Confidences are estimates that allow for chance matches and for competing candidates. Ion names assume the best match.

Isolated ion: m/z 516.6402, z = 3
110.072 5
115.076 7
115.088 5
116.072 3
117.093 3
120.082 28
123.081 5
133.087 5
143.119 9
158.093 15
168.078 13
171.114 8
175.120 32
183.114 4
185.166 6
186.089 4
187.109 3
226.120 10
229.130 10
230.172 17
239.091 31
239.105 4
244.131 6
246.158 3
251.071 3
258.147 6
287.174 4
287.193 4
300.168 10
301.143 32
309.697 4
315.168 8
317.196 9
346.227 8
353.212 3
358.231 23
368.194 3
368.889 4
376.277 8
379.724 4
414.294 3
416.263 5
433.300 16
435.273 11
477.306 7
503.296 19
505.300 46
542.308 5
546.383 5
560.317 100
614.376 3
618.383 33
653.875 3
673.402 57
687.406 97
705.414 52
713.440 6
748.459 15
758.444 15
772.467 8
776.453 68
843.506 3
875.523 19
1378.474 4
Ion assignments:
| m/z | ion |
|---|---|
| 175.120 | y1 +R |
| 246.158 | y2 +A |
| 317.196 | y3 +A |
| 416.263 | y4 +V |
| 503.296 | y5 +S |
| 560.317 | y6 +G |
| 673.402 | y7 +L |
| 772.467 | y8 +V |
| 843.506 | y9 +A |
| 287.193 | b1 +[TMT6plex]-G |
| 358.231 | b2 +A |
| 505.300 | b3 +F |
| 618.383 | b4 +L |
| 705.414 | b5 +S |
| 776.453 | b6 +A |
| 875.523 | b7 +V |
| 158.093 | y1-17 |
| 229.130 | y2-17 |
| 300.168 | y3-17 |
| 542.308 | y6-18 |
| 687.406 | b5-18 |
| 758.444 | b6-18 |
| 477.306 | a3 |
| 748.459 | a6 |
| 143.119 | int. AV-28 |
| 171.114 | int. AV |
| 187.109 | int. SV |
| 226.120 | int. GSV-18 |
| 244.131 | int. GSV |
| 258.147 | int. SAV |
| 315.168 | int. GSVA |
| 120.082 | imm. F |
| 230.172 | whole tag |
Assignment: [TMT6plex]-GAFLSAVLGSVAAR
Estimated probability: 0.99
Formula: C67[13C]4H119N18[15N]O19
Theoretical neutral mass: 1546.9034 Da
Intensity explained: 77%
Backbone bonds with an ion: 13 of 13
Precursor neutral mass: 1546.899 Da
Order not fixed by the main ion series: none

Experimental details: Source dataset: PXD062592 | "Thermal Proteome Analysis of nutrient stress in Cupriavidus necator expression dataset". Sample: Cupriavidus necator H16. Experimental condition: strain: H16; material: cells. The peptides result from digestion with trypsin. For these measurements the instrument was Q Exactive. Multiply charged fragments may be listed at their singly charged m/z, since the data were charge-deconvoluted.